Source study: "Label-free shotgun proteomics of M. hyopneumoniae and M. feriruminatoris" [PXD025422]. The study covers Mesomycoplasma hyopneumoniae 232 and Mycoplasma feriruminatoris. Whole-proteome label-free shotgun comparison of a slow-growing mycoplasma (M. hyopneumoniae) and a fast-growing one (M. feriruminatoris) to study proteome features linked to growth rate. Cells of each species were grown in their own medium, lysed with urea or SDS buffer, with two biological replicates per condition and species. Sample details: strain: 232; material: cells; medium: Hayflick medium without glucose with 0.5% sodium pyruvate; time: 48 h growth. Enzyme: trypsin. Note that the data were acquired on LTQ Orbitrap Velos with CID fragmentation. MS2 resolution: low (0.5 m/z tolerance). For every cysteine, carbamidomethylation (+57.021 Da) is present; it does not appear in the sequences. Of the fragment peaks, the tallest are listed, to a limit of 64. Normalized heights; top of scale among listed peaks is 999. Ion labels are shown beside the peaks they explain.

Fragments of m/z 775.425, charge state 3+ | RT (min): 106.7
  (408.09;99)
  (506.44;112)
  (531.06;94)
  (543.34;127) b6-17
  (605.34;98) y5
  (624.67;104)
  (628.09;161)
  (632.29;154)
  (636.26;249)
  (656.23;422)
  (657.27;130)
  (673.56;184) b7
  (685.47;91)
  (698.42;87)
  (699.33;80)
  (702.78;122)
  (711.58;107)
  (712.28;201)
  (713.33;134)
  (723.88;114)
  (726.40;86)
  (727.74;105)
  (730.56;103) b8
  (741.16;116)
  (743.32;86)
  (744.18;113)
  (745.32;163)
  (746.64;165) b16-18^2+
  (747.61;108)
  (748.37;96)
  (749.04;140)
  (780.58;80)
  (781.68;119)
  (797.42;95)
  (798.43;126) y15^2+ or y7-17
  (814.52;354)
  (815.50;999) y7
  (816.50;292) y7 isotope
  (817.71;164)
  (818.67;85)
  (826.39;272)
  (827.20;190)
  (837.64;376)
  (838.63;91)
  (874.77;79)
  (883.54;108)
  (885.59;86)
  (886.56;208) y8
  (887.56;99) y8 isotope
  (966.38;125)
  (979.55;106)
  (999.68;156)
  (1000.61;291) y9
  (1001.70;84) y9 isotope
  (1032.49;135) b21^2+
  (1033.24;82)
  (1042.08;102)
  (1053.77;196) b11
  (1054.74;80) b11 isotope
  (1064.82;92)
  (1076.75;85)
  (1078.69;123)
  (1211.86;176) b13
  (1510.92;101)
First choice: LGNFGAIGPIITGINAPIN(+0.98)DLSR (0.55) or LGNFGAIGPIITGIN(+0.98)APINDLSR (0.30) or other (0.15)
Protein match: Phosphate acetyltransferase (pta, Q600E9)